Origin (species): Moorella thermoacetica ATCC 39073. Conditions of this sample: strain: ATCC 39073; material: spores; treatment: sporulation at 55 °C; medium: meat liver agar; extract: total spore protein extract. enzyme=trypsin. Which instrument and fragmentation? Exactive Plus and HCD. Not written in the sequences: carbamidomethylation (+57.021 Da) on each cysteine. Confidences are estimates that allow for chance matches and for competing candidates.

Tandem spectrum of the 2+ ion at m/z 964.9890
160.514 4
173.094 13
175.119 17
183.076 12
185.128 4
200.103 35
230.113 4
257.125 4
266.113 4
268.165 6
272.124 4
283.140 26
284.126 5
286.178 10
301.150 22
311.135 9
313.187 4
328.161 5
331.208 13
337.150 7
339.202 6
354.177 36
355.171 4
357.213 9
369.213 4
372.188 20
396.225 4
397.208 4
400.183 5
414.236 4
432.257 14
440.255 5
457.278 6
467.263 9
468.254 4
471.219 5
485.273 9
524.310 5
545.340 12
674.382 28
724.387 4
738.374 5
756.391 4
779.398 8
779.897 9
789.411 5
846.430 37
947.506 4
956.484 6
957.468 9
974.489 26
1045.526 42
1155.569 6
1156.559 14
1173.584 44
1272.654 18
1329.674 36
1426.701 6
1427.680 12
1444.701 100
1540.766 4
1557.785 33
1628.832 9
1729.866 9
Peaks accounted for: {"y14": 1444.70, "y11": 1173.58, "y10": 1045.53, "y8": 846.43, "b4-H2O": 354.18, "y13": 1329.67, "b2": 200.10, "y15": 1557.79, "y6": 674.38, "y9": 974.49, "b3-H2O": 283.14, "b3": 301.15, "b4": 372.19, "y12": 1272.65, "y1": 175.12, "y11-NH3": 1156.56, "y4": 432.26, "y3": 331.21, "y5": 545.34, "y14-NH3": 1427.68, "b2-NH3": 183.08, "internal TAL": 286.18, "y16": 1628.83, "b5-H2O": 467.26, "y15²⁺ isotope": 779.90, "b5": 485.27, "y17": 1729.87, "y9-NH3": 957.47, "y15²⁺": 779.40, "internal TAL-H2O": 268.17, "y14-H2O": 1426.70, "a5": 457.28, "y11-H2O": 1155.57, "internal QAQ": 328.16, "b3-NH3": 284.13, "b8-H2O": 738.37, "internal DGVQ": 400.18, "y7": 789.41, "internal DGV": 272.12, "internal AL": 185.13, "internal AQG": 257.13, "internal QT": 230.11, "y15-NH3": 1540.77, "internal QTAL": 414.24, "b8": 756.39}
Possible peptides:
- AQTALDGVQAQGDELTGVR (almost certain)
Modifications: none
Calculated mass: 1927.9599 Da
Intensity explained: 88%
Bonds covered: 16 of 18
Order not shown by the fragments: A1-Q2, G17-V18